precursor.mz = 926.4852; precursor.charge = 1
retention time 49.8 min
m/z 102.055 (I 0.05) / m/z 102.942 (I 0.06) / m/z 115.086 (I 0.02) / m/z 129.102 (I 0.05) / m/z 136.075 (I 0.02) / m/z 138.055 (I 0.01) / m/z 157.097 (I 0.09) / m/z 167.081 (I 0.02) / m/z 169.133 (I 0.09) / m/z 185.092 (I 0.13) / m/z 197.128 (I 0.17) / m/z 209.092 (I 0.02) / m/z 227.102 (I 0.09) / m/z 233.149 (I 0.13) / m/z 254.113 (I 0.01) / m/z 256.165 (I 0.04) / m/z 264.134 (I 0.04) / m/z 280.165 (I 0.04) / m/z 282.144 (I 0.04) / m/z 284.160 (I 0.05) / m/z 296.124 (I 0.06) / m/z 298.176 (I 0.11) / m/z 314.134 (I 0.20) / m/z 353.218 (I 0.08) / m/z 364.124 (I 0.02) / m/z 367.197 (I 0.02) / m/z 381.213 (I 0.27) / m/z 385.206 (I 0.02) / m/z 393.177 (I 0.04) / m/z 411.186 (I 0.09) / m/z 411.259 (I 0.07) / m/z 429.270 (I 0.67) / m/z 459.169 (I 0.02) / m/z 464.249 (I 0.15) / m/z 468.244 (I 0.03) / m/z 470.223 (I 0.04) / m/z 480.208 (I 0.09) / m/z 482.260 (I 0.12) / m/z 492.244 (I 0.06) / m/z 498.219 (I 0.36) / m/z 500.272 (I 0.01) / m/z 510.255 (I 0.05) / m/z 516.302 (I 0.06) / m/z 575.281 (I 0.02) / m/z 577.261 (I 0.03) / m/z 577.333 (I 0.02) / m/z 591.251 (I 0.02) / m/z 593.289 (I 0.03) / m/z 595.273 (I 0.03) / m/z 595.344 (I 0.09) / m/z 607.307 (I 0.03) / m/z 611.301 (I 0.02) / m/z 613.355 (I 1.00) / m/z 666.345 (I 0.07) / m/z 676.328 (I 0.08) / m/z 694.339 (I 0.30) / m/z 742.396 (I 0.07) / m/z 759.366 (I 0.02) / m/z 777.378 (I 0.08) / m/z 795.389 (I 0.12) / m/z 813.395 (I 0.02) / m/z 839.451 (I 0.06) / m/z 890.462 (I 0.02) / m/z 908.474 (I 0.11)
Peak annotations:
y2: 233.15
y4: 429.27
y5: 516.30
y6: 613.36
y7: 742.40
y8: 839.45
b2: 185.09
b3: 314.13
b4: 411.19
b5: 498.22
b6: 595.27
b7: 694.34
b8: 795.39
y4-H2O: 411.26
y6-H2O: 595.34
b4-H2O: 393.18
b5-H2O: 480.21
b6-H2O: 577.26
b7-H2O: 676.33
b8-H2O: 777.38
a2: 157.10
a5: 470.22
a7: 666.35
p-H2O: 908.47
int. PV-CO: 169.13
int. PV: 197.13
int. PE-H2O: 209.09
int. PE: 227.10
int. PSP-H2O: 264.13
int. PVT-H2O: 280.17
int. PSP: 282.14
int. SPV: 284.16
int. PVT: 298.18
int. PSPV: 381.21
int. SPVT: 385.21
int. PSPVT: 482.26
int. PEPSPV: 607.31
imm E: 102.06
Sequence: SPEPSPVTL
Estimated confidence: secure, 99%
Not ruled out: none found
Mods: none
Chemical formula: C41H67N9O15
Error: +2.4 ppm
Intensity explained: 85%
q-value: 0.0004

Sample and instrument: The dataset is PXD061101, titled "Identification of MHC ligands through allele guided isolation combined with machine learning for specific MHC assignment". The biological material was derived from Homo sapiens. W6/32 immunoprecipitation of MHC class I from CHAPS lysates, TFA elution, split onto C18 Sep-Pak with 5/20/35/50% ACN or sequential elution, C18 desalting; nanoLC (EASY-nLC 1200, C18-AQ, 44 min) on Orbitrap Exploris 480 / Q Exactive, DDA. Sample conditions: strain: LP-1; material: cell line MHC class I immunopeptides; extract: sequential acetonitrile elution (mix). Note that the peptides were measured with no protease digestion. Dissociation method: HCD.